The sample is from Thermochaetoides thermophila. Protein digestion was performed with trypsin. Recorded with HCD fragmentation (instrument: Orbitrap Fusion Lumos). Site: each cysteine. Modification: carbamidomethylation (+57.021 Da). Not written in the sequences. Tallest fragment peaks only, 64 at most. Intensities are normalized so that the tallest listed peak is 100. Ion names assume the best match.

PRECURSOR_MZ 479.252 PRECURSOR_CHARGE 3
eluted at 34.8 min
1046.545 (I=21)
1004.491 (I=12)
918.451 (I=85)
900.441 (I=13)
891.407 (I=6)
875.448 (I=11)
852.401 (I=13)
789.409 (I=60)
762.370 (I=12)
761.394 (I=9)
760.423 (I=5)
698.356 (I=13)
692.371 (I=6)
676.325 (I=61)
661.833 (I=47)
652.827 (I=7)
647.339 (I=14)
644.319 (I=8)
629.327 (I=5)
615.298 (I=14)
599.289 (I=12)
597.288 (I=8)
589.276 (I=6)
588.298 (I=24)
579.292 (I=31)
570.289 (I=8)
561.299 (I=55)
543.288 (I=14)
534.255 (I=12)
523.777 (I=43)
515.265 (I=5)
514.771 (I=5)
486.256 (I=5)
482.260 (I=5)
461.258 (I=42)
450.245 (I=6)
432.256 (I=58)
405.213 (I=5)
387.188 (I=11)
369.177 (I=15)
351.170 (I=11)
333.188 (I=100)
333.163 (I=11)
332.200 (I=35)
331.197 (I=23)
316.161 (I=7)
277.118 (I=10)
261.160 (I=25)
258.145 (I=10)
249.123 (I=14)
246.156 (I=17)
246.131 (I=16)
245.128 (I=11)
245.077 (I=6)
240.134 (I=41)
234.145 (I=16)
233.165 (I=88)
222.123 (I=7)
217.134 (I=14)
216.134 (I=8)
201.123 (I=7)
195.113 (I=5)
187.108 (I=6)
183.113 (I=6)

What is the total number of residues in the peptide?
12 residues in total.

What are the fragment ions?
187.108  int. VS
233.165  a2
240.134  int. EK-H2O
245.077  int. DE
246.156  y2
249.123  int. FE-CO
258.145  int. EK
261.160  b2
277.118  int. FE
316.161  y3-NH3
333.188  y3
369.177  int. EKE-H2O
387.188  int. EKE
405.213  int. FEK
432.256  y4
486.256  int. KELD
514.771  y9-H2O 2+
515.265  y9-NH3 2+
523.777  y9 2+
534.255  int. FEKE
543.288  y5-H2O
561.299  y5
579.292  y10-H2O 2+
588.298  y10 2+
629.327  b5-H2O
647.339  b5
652.827  y11-H2O 2+
661.833  y11 2+
676.325  y6
760.423  b6
789.409  y7
875.448  b7
900.441  y8-H2O
918.451  y8
1004.491  b8
1046.545  y9

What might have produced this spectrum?
LFEKELDEVSAR [secure, 99%]